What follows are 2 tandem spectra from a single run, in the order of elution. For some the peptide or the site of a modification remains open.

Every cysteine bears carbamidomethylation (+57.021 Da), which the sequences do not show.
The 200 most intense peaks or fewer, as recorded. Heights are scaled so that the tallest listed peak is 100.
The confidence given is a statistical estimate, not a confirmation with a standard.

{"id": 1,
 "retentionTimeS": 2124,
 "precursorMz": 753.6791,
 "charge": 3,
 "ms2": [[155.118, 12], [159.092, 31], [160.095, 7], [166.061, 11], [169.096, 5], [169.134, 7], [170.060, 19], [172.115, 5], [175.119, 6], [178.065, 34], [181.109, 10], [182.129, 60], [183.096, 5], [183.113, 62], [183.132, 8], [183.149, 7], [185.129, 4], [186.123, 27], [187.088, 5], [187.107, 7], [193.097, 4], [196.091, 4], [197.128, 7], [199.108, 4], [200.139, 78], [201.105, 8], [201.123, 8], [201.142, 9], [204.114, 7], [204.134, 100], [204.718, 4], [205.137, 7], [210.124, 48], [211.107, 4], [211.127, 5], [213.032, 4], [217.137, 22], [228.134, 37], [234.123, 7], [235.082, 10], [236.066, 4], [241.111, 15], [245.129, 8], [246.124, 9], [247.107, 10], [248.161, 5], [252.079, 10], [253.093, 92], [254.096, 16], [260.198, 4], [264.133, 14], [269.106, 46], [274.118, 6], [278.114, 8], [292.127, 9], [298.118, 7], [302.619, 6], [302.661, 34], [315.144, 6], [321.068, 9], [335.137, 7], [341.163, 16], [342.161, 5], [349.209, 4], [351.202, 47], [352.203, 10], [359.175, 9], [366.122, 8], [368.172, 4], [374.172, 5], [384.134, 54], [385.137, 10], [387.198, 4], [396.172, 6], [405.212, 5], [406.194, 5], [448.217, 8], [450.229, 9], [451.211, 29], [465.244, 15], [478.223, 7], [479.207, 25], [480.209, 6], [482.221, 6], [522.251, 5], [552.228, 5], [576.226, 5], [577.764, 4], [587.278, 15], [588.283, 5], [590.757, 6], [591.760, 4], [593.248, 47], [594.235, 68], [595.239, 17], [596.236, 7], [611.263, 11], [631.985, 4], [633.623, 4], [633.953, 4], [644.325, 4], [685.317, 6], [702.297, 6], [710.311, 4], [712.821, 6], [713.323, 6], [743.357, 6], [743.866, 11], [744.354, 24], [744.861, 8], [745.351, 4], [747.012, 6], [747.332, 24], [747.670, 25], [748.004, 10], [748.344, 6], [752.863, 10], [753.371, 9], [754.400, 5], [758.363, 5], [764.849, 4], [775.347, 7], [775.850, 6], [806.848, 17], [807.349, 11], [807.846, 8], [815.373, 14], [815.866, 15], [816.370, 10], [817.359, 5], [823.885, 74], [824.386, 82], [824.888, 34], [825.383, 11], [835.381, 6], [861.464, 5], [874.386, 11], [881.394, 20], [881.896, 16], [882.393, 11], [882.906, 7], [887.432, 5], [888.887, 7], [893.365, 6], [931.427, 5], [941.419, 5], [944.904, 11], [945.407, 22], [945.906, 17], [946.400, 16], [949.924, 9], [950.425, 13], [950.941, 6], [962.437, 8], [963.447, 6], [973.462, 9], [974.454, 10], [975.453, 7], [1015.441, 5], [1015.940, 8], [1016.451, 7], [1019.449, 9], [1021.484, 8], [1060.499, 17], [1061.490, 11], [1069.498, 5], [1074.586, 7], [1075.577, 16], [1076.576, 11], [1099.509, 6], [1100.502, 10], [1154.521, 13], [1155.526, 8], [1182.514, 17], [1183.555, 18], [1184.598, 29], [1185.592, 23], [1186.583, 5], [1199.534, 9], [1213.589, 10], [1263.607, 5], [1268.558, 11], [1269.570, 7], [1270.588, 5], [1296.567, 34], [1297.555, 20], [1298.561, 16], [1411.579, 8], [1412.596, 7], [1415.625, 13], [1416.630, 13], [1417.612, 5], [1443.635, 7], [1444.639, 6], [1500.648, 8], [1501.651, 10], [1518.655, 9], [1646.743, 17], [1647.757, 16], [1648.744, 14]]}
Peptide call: not identified

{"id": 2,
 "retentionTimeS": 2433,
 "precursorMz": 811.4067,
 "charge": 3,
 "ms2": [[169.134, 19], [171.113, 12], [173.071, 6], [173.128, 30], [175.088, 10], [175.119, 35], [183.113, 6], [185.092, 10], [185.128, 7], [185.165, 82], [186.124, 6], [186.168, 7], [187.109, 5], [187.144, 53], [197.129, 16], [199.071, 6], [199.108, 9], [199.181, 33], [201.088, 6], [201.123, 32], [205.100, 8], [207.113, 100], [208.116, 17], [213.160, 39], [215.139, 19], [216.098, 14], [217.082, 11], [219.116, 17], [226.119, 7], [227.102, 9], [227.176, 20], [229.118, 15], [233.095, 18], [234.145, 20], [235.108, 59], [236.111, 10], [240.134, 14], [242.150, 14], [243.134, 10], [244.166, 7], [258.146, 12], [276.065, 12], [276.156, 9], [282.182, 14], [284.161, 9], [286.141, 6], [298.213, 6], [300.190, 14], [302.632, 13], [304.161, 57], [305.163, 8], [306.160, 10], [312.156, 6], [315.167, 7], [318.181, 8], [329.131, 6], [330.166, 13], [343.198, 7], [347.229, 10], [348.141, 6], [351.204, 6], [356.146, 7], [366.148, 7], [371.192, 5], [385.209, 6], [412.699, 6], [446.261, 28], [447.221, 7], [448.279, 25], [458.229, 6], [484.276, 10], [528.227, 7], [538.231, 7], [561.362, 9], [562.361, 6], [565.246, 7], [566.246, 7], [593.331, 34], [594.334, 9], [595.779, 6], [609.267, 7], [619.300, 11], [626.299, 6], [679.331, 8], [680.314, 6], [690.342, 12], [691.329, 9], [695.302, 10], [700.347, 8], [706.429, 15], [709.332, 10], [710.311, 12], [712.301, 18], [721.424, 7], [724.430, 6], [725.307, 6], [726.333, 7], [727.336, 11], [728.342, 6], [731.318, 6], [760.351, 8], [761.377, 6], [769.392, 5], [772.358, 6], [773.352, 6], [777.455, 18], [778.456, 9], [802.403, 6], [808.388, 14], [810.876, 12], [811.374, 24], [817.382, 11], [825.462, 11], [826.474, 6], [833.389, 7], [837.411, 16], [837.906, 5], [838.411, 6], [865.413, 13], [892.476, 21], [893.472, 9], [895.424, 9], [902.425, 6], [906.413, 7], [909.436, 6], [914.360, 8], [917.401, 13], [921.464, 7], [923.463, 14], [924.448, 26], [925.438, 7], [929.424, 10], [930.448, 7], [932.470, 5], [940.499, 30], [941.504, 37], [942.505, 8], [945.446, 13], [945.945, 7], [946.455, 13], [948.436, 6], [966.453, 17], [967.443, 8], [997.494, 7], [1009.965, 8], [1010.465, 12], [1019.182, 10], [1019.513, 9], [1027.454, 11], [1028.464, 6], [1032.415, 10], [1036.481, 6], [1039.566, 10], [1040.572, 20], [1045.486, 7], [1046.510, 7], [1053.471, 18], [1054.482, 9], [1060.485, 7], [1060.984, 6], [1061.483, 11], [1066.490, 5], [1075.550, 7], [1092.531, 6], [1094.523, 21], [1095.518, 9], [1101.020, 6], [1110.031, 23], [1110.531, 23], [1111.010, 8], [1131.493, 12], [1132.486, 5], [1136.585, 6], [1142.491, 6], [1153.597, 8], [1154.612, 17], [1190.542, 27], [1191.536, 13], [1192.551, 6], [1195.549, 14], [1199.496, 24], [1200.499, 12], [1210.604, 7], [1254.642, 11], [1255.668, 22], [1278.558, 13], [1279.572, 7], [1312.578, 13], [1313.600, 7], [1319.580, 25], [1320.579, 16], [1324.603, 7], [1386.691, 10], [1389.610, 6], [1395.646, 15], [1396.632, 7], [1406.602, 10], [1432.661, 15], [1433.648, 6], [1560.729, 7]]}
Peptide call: no peptide assigned
Part of the spectrum fits: SFMTNVDTYITLSK/2 at m/z 810.40, with 234.145 -> y2+, 235.108 -> b2+, 347.229 -> y3+, 366.148 -> b3+, 448.279 -> y4+, 561.362 -> y5+, 940.499 -> y8+, 1039.566 -> y9+

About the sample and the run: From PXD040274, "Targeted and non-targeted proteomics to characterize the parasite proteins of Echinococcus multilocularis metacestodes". organism=Echinococcus multilocularis. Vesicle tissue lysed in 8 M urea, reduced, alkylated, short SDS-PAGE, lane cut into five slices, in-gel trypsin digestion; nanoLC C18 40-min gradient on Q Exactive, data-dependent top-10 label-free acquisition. Protein digestion was performed with trypsin. Fragmentation was carried out by HCD.